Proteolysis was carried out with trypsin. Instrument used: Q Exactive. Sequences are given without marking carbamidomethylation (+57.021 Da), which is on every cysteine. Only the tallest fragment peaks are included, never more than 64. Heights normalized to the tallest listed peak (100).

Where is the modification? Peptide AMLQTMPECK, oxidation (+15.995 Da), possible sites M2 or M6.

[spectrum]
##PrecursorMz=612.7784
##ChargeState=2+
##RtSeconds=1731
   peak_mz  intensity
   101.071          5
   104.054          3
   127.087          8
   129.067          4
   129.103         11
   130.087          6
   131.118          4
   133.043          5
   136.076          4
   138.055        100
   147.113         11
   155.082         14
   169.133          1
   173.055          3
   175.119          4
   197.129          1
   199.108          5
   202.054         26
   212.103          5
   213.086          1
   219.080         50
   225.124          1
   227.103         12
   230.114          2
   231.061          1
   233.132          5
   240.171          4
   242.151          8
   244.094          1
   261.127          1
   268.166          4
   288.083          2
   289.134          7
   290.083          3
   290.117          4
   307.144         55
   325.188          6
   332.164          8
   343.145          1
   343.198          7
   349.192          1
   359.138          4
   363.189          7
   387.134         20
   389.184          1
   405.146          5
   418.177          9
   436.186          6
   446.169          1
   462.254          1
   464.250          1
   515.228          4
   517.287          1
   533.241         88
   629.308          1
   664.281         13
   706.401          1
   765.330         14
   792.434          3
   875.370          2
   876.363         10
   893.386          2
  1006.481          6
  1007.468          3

The site that agrees with b_2 at 219.080, y_5 at 664.281 and y_6 at 765.330 is M2 and not M6. So it is M2: AM[Oxidation]LQTMPECK.

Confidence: 99%
Identified fragments:
m/z 147.113: y_1
m/z 307.144: y_2
m/z 436.186: y_3
m/z 533.241: y_4
m/z 664.281: y_5
m/z 765.330: y_6
m/z 893.386: y_7
m/z 1006.481: y_8
m/z 219.080: b_2
m/z 332.164: b_3
m/z 129.103: y_1-H2O
m/z 130.087: y_1-NH3
m/z 289.134: y_2-H2O
m/z 290.117: y_2-NH3
m/z 418.177: y_3-H2O
m/z 515.228: y_4-H2O
m/z 875.370: y_7-H2O
m/z 876.363: y_7-NH3
m/z 155.082: b_2-CH4SO
m/z 268.166: b_3-CH4SO
m/z 199.108: internal PE-CO
m/z 212.103: internal QT-H2O
m/z 227.103: internal PE
m/z 230.114: internal QT
m/z 233.132: internal M[Oxidation]L-CO
m/z 242.151: internal LQ
m/z 261.127: internal M[Oxidation]L
m/z 290.083: internal EC
m/z 325.188: internal LQT-H2O
m/z 343.198: internal LQT
m/z 387.134: internal PEC
m/z 389.184: internal M[Oxidation]LQ
m/z 101.071: imm. Q
m/z 104.054: imm. M
m/z 133.043: imm. C(cam)